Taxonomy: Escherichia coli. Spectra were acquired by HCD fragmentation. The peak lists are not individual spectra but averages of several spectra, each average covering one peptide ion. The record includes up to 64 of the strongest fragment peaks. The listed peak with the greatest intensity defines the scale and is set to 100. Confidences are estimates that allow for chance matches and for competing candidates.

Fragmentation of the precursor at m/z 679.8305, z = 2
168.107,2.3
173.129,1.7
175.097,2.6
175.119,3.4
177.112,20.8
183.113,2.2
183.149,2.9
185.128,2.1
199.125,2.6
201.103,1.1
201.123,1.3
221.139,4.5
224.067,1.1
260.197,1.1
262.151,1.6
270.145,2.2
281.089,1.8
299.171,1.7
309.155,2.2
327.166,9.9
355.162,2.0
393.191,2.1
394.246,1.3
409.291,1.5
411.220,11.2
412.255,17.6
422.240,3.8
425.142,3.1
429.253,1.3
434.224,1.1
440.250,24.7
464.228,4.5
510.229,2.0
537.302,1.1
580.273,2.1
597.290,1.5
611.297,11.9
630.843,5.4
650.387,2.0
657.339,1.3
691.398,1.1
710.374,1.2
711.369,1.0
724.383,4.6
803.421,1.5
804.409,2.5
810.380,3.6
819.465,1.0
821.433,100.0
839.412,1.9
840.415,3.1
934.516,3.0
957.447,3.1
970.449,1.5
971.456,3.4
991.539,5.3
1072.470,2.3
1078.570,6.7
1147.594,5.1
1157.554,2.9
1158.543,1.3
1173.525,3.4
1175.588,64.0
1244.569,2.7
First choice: IS[Phospho]SGLPIFAMSR (80%); ISS[Phospho]GLPIFAMSR (20%)
Too few site-determining ions to place the modification firmly.
From protein: Pyruvate kinase II (pykA, P21599)
Residues: 398-409
Taxon: Escherichia coli
Peak annotations under the best match: y1 (175.119); b2-H3PO4 (183.113); y2 (262.151); b3-H3PO4 (270.145); b2 (281.089); b4-H3PO4 (327.166); y3 (393.191); y7(2+) (411.220); b4 (425.142); internal PIFA (429.253); b5-H3PO4 (440.250); y4 (464.228); b6-H3PO4 (537.302); y5 (611.297); parent-H3PO4(2+) (630.843); b7-H3PO4 (650.387); y6 (724.383); y7-H2O (803.421); y7-NH3 (804.409); y7 (821.433); y8 (934.516); y9 (991.539); y10 (1078.570); y11-H3PO4 (1147.594)